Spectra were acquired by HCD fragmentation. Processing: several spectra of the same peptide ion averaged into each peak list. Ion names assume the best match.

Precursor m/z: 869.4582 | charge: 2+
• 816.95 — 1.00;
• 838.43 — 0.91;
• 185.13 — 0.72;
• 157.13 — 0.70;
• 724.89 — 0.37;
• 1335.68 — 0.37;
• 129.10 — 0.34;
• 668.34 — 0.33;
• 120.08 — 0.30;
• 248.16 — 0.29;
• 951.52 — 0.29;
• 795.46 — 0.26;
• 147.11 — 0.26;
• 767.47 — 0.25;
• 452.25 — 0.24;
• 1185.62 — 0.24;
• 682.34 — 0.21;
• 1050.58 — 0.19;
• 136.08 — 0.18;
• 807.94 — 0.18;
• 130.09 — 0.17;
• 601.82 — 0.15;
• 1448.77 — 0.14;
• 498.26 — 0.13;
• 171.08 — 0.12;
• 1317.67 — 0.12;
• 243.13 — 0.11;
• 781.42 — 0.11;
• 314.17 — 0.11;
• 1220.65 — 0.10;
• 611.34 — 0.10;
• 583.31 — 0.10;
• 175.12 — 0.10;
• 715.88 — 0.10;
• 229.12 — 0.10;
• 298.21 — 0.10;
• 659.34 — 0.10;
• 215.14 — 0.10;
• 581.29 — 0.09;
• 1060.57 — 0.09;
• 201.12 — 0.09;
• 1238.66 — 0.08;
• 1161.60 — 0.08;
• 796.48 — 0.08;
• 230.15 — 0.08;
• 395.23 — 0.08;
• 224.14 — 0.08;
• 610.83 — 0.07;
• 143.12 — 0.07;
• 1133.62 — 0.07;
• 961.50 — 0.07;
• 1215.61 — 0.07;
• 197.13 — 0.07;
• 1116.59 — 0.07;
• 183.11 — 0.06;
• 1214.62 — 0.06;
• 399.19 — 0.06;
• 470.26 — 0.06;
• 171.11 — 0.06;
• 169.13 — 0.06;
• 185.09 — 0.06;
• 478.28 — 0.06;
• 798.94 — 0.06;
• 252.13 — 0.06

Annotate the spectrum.
147.11 y1, 248.16 y2, 395.23 y3, 452.25 y4, 581.29 y5, 682.34 y6, 838.43 y8, 951.52 y9, 1050.58 y10, 185.13 b2, 298.21 b3, 129.10 y1-H2O, 130.09 y1-NH3, 230.15 y2-H2O, 1133.62 y11-CH4SO, 157.13 a2, 143.12 internal-IG-CO, 171.11 internal-IG, 183.11 internal-VT-H2O, 201.12 internal-VT, 470.26 internal-LLNS[Acetyl], 120.08 immonium F

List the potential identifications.
ALLNS[Acetyl]M[Oxidation]VIGVTEGFTK
Conf.: confident

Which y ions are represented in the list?
y1, y2, y3, y4, y5, y6, y8, y9 and y10.

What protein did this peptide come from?
Large ribosomal subunit protein uL6 (rplF, P0AG55), residues 70 to 85.

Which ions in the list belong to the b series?
b2 and b3.